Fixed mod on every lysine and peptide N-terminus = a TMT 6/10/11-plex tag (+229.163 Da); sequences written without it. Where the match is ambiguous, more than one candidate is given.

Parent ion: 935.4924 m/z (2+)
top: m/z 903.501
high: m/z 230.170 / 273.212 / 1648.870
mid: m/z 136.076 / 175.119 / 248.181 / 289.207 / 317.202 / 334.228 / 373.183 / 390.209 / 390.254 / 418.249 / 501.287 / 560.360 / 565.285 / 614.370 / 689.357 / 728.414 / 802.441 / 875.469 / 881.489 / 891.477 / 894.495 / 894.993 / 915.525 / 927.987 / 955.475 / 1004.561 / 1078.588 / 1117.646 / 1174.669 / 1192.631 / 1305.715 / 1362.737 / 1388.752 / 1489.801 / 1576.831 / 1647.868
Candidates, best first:
#1 STM(ox)INYLLGLENTR	secure
Modified residues: oxidation on M3; Formula: C78[13C]4H137N20[15N]O26S; Intensity explained: 75%; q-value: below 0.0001; Organism: Equus caballus; Neutral mass: 1868.970 Da
Fragment matches:
- prec-CH4SO^2, 903.501
- cleaved tag, 230.170
- b1, 317.202
- y1, 175.119
- y3, 390.209
- b5-CH4SO, 728.414
- b7-CH4SO, 1004.561
- b6-CH4SO, 891.477
- a2, 390.254
- b3-CH4SO, 501.287
- y10, 1192.631
- b2, 418.249
- y6, 689.357
- a1, 289.207
- y7, 802.441
- y12-CH4SO, 1388.752
- y11, 1305.715
- y13-CH4SO, 1489.801
- y8, 915.525
- b12-H2O, 1576.831
- b8-CH4SO, 1117.646
- y3-NH3, 373.183
- b9-CH4SO, 1174.669
- b4-CH4SO, 614.370
- y9, 1078.588
- b3, 565.285
- immonium Y, 136.076
- b6, 955.475

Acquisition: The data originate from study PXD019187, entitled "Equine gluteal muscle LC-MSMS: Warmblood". Species sampled: Equus caballus. Conditions of this sample: strain: Warmblood; material: gluteus medius muscle; mixed groups: myofibrillar myopathy and control horses in one TMT10 set; extract: RIPA buffer protein extract, tryptic peptides. Proteins were digested with trypsin. Instrument for these spectra: Q Exactive HF.